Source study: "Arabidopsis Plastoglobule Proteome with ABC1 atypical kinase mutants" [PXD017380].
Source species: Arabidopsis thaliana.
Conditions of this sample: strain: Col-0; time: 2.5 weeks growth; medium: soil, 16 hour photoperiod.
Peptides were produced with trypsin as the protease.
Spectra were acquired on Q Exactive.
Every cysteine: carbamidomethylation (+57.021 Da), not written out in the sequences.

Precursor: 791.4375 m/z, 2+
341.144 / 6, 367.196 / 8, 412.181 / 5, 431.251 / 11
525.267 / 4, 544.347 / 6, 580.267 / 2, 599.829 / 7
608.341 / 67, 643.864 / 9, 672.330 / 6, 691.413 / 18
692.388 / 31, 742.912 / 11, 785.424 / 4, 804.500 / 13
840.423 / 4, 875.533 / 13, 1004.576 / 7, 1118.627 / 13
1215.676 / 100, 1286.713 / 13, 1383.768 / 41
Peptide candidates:
1. PTPAPNEALFLLNGK (very high, 99%)
PTMs: none
Molecular formula: C73H116N18O21
Monoisotopic mass: 1580.8562 Da
Error: +2.7 ppm
Bond coverage: 10 of 14
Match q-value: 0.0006
Measured neutral mass: 1580.860 Da
Order taken from the database: L11-K15
Fragment ions:
- 544.347: y5
- 691.413: y6
- 804.500: y7
- 875.533: y8
- 1004.576: y9
- 1118.627: y10
- 1215.676: y11
- 608.341: y11++
- 1286.713: y12
- 643.864: y12++
- 1383.768: y13
- 692.388: y13++
- 742.912: y14++
- 367.196: b4
- 599.829: y11-NH3++
- 341.144: internal PNE
- 412.181: internal APNE
- 525.267: internal PNEAL